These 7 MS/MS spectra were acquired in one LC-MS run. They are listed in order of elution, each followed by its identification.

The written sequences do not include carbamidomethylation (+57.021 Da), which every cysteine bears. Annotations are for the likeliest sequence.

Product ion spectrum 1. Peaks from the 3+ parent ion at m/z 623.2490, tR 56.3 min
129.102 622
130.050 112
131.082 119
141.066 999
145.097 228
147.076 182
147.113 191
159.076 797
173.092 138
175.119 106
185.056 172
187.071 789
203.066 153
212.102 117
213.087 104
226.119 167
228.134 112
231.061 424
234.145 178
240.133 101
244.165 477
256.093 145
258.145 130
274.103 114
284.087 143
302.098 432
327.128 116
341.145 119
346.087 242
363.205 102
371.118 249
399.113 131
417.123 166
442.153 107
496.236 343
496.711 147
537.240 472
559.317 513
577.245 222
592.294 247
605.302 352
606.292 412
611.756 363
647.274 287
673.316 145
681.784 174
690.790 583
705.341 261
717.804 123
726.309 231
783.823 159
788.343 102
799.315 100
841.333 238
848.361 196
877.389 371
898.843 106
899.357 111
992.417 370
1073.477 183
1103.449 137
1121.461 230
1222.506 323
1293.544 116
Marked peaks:
- 577.245: y5
- 705.341: y6
- 877.389: y8
- 992.417: y9
- 496.711: y9²⁺
- 1121.461: y10
- 1222.506: y11
- 611.756: y11²⁺
- 1293.544: y12
- 647.274: y12²⁺
- 690.790: y13²⁺
- 726.309: y14²⁺
- 783.823: y15²⁺
- 841.333: y16²⁺
- 898.843: y17²⁺
- 187.071: b2
- 302.098: b3
- 417.123: b4
- 130.050: y1-H2O
- 1103.449: y10-H2O
- 681.784: y13-H2O²⁺
- 284.087: b3-H2O
- 399.113: b4-H2O
- 159.076: a2
- 274.103: a3
- 145.097: int(AT-CO)
- 173.092: int(AT)
- 203.066: int(DD-CO)
- 231.061: int(DD)
- 240.133: int(KE-H2O)
- 258.145: int(KE)
- 346.087: int(DDD)
Rank 1: ADDDASATEDGDKKEDGE (99%)
Precursor neutral mass: 1866.725 Da

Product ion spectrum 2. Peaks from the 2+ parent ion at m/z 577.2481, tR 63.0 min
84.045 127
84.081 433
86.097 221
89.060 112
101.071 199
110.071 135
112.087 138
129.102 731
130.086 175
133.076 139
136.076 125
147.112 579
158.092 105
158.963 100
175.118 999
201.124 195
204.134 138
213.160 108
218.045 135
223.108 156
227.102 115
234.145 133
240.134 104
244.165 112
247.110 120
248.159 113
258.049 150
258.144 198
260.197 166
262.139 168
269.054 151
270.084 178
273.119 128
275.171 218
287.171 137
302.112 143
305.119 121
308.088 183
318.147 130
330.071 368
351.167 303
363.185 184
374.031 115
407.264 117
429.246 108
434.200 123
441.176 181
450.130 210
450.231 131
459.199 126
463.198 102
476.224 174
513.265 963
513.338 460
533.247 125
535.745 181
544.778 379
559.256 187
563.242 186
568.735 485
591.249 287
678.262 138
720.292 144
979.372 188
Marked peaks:
- 175.118: y1
- 434.200: y4
- 563.242: y5
- 678.262: y6
- 476.224: b4
- 591.249: b5
- 720.292: b6
- 979.372: b9
- 158.092: y1-NH3
- 273.119: y2-NH3
- 459.199: b4-NH3
- 568.735: parent-NH3²⁺
- 84.045: imm. E-H2O
- 112.087: imm. R-NH3
Rank 1: RFGDDEGSDR (90%)
Precursor neutral mass: 1152.482 Da

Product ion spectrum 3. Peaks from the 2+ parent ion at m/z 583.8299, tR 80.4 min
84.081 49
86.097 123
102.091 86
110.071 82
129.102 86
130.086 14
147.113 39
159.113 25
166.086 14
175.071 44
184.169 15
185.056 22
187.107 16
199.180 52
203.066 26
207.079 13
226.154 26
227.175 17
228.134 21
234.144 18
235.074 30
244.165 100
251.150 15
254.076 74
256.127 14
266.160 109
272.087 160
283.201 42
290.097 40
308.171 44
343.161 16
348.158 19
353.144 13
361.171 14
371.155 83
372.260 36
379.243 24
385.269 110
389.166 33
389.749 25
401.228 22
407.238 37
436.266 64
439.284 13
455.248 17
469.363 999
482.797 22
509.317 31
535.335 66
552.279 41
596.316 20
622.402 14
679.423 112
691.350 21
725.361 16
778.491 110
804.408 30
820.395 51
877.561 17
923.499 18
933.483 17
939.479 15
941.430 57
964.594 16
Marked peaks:
- 147.113: y1
- 244.165: y2
- 372.260: y3
- 509.317: y4
- 622.402: y5
- 679.423: y6
- 778.491: y7
- 389.749: y7²⁺
- 877.561: y8
- 439.284: y8²⁺
- 964.594: y9
- 482.797: y9²⁺
- 203.066: b2
- 290.097: b3
- 389.166: b4
- 923.499: b9
- 129.102: y1-H2O
- 130.086: y1-NH3
- 226.154: y2-H2O
- 185.056: b2-H2O
- 272.087: b3-H2O
- 371.155: b4-H2O
- 175.071: a2
- 361.171: a4
- 308.171: int(GIH)
- 379.243: int(IHK)
- 407.238: int(VGIH)
- 436.266: int(GIHK)
- 84.081: imm. K-NH3
- 86.097: imm. L/I
- 110.071: imm. H
Rank 1: DSSVVGIHKPK (99%)
Precursor neutral mass: 1165.645 Da

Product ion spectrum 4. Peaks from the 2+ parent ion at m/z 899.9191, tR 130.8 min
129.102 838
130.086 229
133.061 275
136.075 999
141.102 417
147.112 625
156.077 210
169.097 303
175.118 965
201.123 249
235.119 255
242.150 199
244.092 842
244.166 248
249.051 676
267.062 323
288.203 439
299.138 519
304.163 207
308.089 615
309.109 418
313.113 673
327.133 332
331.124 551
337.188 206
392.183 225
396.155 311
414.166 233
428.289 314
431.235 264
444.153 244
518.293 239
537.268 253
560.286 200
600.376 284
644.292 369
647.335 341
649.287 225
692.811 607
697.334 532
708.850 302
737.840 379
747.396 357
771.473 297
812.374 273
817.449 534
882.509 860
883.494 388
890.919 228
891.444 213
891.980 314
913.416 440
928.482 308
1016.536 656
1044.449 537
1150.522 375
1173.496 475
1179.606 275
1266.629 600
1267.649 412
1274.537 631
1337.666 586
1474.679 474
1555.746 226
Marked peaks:
- 147.112: y1
- 518.293: y4
- 647.335: y5
- 817.449: y7
- 1016.536: y9
- 1179.606: y10
- 1266.629: y11
- 1337.666: y12
- 1555.746: y14
- 244.092: b2
- 331.124: b3
- 129.102: y1-H2O
- 130.086: y1-NH3
- 928.482: y8-NH3
- 313.113: b3-H2O
- 444.153: b4-H2O
- 890.919: parent-H2O²⁺
- 136.075: imm. Y
Rank 1: DQSMASYAQGIENEKK (99%)
Precursor neutral mass: 1797.824 Da

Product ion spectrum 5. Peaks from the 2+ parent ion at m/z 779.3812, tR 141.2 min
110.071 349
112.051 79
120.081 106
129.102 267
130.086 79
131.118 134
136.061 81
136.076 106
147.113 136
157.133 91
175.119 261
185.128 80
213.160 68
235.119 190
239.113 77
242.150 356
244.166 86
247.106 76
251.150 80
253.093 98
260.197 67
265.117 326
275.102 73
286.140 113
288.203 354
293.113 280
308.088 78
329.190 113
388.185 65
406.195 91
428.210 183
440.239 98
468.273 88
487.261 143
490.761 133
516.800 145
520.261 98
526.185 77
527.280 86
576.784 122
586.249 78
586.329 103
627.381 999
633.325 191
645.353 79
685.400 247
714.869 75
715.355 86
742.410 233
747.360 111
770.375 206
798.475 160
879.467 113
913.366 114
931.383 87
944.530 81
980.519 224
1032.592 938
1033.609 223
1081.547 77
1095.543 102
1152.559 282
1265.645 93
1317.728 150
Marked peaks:
- 175.119: y1
- 288.203: y2
- 627.381: y5
- 742.410: y6
- 879.467: y7
- 440.239: y7²⁺
- 980.519: y8
- 490.761: y8²⁺
- 1095.543: y9
- 1152.559: y10
- 576.784: y10²⁺
- 1265.645: y11
- 633.325: y11²⁺
- 293.113: b2
- 406.195: b3
- 931.383: b8
- 275.102: b2-H2O
- 388.185: b3-H2O
- 913.366: b8-H2O
- 265.117: a2
- 770.375: parent-H2O²⁺
- 239.113: int(TH)
- 253.093: int(HD)
- 286.140: int(LGD)
- 110.071: imm. H
- 136.076: imm. Y
Rank 1: EYLGDTHDPIEIR (99%)
Precursor neutral mass: 1556.748 Da
Probable co-eluting peptide: LQADVPHIVVGTPGR/2 at m/z 779.94, with b2 242.150, y5 487.261, b5 527.280, y6 586.329, y7 685.400, y10 1032.592, y13 1317.728

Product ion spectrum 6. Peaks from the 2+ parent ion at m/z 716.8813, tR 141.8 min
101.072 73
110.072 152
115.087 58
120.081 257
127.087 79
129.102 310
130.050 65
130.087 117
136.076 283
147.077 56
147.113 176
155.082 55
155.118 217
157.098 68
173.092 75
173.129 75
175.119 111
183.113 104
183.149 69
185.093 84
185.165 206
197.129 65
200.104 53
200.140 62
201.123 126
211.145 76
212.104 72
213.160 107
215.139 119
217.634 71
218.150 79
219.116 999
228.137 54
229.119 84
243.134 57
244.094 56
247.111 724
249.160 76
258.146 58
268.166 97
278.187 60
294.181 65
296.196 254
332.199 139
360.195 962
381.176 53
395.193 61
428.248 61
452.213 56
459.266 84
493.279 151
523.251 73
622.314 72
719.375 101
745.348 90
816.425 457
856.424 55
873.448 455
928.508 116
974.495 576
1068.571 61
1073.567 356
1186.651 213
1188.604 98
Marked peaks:
- 147.113: y1
- 294.181: y2
- 493.279: y4
- 622.314: y5
- 719.375: y6
- 816.425: y7
- 873.448: y8
- 974.495: y9
- 1073.567: y10
- 1186.651: y11
- 247.111: b2
- 360.195: b3
- 459.266: b4
- 129.102: y1-H2O
- 130.087: y1-NH3
- 856.424: y8-NH3
- 183.113: b2-CH4SO
- 296.196: b3-CH4SO
- 219.116: a2
- 332.199: a3
- 127.087: int(GP-CO)
- 155.082: int(GP)
- 173.129: int(VT-CO)
- 185.165: int(VI-CO)
- 200.104: int(AQ)
- 201.123: int(VT)
- 213.160: int(VI)
- 258.146: int(VTG)
- 381.176: int(GPPE)
- 395.193: int(PPEA)
- 523.251: int(PPEAQ)
- 101.072: imm. Q
- 120.081: imm. F
Rank 1: M[+15.9949]VIVTGPPEAQFK (99%)
Precursor neutral mass: 1431.748 Da

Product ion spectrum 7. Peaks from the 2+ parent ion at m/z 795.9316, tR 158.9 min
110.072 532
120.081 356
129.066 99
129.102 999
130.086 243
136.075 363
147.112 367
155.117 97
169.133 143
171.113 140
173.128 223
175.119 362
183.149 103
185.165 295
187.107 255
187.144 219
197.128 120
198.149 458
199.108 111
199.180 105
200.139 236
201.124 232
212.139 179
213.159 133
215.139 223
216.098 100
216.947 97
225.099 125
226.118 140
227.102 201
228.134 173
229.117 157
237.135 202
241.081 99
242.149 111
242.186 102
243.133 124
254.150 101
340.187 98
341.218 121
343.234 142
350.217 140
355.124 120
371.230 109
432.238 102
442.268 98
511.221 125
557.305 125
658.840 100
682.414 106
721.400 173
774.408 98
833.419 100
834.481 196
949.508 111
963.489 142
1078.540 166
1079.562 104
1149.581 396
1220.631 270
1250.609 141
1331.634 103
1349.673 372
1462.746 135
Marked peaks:
- 175.119: y1
- 721.400: y6
- 834.481: y7
- 949.508: y8
- 1078.540: y9
- 1149.581: y10
- 1220.631: y11
- 1349.673: y12
- 1462.746: y13
- 242.186: b2
- 371.230: b3
- 442.268: b4
- 1331.634: y12-H2O
- 343.234: a3
- 120.081: imm. F
Rank 1: KLEAAEDIAFQLSR (99%)
Precursor neutral mass: 1589.849 Da

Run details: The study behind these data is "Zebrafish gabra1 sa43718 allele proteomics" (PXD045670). The sample originates from Danio rerio. Sample conditions: material: whole brain homogenate. Digestion was done with trypsin. The spectra were recorded on Q Exactive.